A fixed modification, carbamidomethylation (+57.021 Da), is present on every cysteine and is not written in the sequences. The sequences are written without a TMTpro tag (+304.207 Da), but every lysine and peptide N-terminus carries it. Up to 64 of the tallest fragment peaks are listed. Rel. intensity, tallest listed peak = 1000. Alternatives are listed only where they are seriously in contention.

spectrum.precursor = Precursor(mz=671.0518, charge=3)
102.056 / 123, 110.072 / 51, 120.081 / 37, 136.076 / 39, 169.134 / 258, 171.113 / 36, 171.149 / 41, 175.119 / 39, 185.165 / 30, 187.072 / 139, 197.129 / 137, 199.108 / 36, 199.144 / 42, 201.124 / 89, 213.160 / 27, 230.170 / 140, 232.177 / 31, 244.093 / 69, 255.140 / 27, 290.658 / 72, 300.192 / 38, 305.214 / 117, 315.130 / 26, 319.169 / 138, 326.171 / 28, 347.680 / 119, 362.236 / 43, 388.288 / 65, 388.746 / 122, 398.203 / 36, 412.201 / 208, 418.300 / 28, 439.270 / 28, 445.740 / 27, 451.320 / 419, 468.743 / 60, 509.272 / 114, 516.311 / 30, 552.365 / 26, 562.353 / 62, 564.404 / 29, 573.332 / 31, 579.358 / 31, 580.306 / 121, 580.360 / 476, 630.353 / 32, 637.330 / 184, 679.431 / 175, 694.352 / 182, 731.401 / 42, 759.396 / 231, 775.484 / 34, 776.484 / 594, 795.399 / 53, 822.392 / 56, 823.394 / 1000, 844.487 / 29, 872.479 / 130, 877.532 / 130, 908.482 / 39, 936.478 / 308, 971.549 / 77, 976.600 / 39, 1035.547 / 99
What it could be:
* GM[Oxidation]AGGEIVVTPVEK (prob. 99%)
PTMs: oxidation on M2
Explained intensity: 81%
Fragment ions: 102.056 -> imm(E), 169.134 -> int. PV-CO, 171.113 -> int. TP-CO, 171.149 -> int. VV-CO, 185.165 -> int. IV-CO, 187.072 -> int. GE, 197.129 -> int. PV, 199.108 -> int. TP, 199.144 -> int. VV, 201.124 -> int. VT, 213.160 -> int. IV, 244.093 -> int. GGE, 300.192 -> int. VVT, 305.214 -> intact tag, 315.130 -> int. AGGE, 326.171 -> int. PVE, 362.236 -> b1+, 388.746 -> y4++, 439.270 -> y5++, 451.320 -> y1+, 509.272 -> b2+, 516.311 -> b3-CH4SO+, 562.353 -> y2-H2O+, 573.332 -> b4-CH4SO+, 580.306 -> b3+, 580.360 -> y2+, 630.353 -> b5-CH4SO+, 637.330 -> b4+, 679.431 -> y3+, 694.352 -> b5+, 759.396 -> b6-CH4SO+, 776.484 -> y4+, 795.399 -> a6+, 823.394 -> b6+, 872.479 -> b7-CH4SO+, 877.532 -> y5+, 908.482 -> a7+, 936.478 -> b7+, 971.549 -> b8-CH4SO+, 976.600 -> y6+, 1035.547 -> b8+

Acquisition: Derived from Arabidopsis thaliana. Sample conditions: material: seedlings; medium: MS solid medium. Protease used: trypsin. Instrument used: Q Exactive HF. Fragmentation used: HCD.